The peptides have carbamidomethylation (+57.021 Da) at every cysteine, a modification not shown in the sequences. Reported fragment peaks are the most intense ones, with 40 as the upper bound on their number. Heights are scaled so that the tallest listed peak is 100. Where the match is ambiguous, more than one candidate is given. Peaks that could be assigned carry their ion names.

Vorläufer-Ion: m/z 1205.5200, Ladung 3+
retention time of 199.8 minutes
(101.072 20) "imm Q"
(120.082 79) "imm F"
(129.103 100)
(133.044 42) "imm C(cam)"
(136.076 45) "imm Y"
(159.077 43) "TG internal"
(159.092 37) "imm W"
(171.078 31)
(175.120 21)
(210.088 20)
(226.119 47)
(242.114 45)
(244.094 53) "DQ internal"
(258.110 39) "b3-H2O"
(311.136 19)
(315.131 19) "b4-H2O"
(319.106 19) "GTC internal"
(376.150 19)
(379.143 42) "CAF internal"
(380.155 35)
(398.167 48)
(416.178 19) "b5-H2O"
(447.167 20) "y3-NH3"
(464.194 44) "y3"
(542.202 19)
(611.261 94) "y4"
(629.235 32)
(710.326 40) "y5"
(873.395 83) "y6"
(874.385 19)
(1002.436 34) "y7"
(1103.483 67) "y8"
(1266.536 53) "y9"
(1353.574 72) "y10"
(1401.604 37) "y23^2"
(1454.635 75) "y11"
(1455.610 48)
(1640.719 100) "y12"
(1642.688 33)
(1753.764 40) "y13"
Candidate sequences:
* SSTGTCAFASSTDQSEDKIWTSYTEYVFCRE isolated at M+1 - probable, 90%
Chemical formula: C154H225N39O58S2
Calculated monoisotopic mass: 3612.5297 Da
Share of listed intensity explained: 70%
Backbone bonds with an ion: 12 of 30
Organism: Homo sapiens
Measured neutral mass: 3613.538 Da (M+1 peak)

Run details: Species sampled: Homo sapiens. Sample conditions: material: peripheral blood mononuclear cells; treatment: inflammatory stimulation plus dexamethasone; extract: cytoplasmic proteins. Fragmentation method: HCD.